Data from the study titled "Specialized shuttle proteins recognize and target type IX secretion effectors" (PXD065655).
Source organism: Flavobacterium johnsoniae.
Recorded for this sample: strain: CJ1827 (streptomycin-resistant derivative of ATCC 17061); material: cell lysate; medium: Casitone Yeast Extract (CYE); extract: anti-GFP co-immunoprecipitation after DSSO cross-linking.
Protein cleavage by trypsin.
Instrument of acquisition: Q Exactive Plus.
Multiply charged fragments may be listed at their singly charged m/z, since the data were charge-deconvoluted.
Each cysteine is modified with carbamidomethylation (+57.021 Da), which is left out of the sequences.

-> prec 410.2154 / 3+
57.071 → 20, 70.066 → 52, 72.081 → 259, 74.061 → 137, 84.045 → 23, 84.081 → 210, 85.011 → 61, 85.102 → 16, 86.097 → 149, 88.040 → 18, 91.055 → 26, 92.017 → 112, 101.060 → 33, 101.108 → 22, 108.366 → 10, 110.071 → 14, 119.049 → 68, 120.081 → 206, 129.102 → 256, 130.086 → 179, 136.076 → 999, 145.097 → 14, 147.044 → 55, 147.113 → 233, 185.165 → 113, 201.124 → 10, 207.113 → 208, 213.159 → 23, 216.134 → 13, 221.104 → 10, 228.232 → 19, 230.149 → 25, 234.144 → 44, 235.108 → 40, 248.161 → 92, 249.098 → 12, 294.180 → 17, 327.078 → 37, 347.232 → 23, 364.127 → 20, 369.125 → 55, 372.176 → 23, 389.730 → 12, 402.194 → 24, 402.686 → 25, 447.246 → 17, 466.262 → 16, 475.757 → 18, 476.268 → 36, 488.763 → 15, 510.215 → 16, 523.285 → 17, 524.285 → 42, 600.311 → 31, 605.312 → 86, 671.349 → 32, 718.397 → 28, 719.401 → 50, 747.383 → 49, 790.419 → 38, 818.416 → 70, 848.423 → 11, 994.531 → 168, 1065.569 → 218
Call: YATDRVGAFTK
ID confidence: 99%
Lower-ranked matches: none
Mods: none; Chemical formula: C55H85N15O17; Calculated monoisotopic mass: 1227.6248 Da; Precursor mass error: -0.3 ppm; Share of listed intensity explained: 68%; Cleavages seen: 8 of 10; Observed mass: 1227.624 Da; Order not fixed by the main ion series: R5-V6, A8-F9
Assigned peaks:
147.11 y1
74.06 y1 2+
248.16 y2
466.26 y4
523.29 y5
389.73 y7 2+
447.25 y8 2+
994.53 y9
1065.57 y10
235.11 b2
129.10 y1-H2O
130.09 y1-NH3
230.15 y2-H2O
488.76 y9-H2O 2+
524.29 y10-H2O 2+
207.11 a2
72.08 immonium V
84.08 immonium K-NH3
88.04 immonium D
101.11 immonium K
120.08 immonium F
136.08 immonium Y